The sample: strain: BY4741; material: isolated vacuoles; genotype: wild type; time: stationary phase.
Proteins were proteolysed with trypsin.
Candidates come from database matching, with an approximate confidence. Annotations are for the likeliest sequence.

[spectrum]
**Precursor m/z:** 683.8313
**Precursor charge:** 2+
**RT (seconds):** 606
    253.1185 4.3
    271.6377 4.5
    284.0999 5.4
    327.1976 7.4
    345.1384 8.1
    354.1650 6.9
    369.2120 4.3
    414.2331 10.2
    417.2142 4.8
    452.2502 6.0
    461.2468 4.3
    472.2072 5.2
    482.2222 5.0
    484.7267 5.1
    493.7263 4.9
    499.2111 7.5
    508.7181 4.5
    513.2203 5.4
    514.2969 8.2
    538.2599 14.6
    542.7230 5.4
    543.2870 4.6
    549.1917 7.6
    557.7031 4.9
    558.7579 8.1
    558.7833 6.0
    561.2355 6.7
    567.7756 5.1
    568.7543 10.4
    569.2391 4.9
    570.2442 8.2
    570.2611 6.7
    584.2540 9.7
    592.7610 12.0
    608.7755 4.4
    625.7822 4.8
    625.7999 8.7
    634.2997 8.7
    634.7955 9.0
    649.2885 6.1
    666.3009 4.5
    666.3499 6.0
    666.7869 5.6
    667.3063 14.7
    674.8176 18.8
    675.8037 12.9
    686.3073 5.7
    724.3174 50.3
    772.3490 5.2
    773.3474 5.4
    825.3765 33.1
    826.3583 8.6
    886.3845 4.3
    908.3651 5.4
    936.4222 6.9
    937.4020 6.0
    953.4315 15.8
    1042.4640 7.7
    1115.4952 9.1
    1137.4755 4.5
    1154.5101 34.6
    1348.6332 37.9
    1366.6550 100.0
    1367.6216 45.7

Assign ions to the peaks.
- y4, 538.2599
- y5 +E, 667.3063
- y6 +G, 724.3174
- y7 +T, 825.3765
- y8 +Q, 953.4315
- y10 +NS, 1154.5101
- y11²⁺ +I, 634.2997
- b3 +VIN, 327.1976
- b4 +S, 414.2331
- y5-H2O, 649.2885
- y8-NH3, 936.4222
- y10-NH3, 1137.4755
- y10-H2O²⁺, 568.7543
- y10-NH3²⁺, 569.2391
- y11-NH3²⁺, 625.7822
- parent-H2O²⁺, 674.8176
- parent, 1366.6550
- y11²⁺ M+1, 634.7955

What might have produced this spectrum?
VINSQTGEESFR
Posterior probability: 99%
Next best: none found

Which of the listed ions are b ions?
b3 and b4.

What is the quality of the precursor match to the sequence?
The m/z calculates to 683.8335, so the error is -3.2 ppm.